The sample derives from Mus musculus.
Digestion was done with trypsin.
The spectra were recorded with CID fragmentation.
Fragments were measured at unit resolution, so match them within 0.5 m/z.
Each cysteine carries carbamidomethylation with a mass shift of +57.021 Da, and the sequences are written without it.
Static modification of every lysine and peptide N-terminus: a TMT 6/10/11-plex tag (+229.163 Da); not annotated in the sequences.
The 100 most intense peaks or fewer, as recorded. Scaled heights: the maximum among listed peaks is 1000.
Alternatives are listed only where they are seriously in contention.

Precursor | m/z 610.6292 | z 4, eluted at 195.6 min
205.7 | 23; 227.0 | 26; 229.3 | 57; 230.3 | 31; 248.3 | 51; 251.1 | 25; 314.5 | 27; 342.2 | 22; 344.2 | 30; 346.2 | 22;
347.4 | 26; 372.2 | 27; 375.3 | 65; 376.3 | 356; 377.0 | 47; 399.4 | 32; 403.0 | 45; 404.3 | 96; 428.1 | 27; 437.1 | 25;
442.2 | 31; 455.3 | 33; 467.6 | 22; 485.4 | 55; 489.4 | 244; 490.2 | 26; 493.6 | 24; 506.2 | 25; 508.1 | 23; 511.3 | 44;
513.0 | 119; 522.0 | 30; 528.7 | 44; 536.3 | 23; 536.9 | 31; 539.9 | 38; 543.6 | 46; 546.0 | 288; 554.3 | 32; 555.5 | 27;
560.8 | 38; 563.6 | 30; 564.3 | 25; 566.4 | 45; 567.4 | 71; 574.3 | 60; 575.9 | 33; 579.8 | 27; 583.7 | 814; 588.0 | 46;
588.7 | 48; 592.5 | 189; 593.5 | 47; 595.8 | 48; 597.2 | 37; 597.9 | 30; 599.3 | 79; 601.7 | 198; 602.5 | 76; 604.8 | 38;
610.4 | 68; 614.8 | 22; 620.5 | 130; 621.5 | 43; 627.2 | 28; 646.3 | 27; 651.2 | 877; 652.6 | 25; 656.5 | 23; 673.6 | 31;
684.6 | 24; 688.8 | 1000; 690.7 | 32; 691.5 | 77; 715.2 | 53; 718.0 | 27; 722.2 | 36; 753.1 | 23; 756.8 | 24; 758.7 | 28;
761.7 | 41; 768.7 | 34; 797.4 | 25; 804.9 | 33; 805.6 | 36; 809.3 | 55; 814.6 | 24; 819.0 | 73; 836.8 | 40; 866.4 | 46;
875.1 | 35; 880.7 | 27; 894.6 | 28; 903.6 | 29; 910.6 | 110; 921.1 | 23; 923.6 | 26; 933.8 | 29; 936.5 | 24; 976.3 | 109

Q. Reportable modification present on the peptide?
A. None to report.

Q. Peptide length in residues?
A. The peptide is 16 residues long.

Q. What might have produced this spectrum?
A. KALTGHLEEVVLAMLK 0.95

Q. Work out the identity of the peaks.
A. y(1) = 376.3, y(2) = 489.4, y(3) = 620.5, y(4) = 691.5, y(6) = 903.6, b(10)+++ = 513.0, b(11)+++ = 546.0, b(12)+++ = 583.7, b(13)++ = 910.6, b(14)++ = 976.3, b(14)+++ = 651.2, b(15)+++ = 688.8, y(3) iso1 = 621.5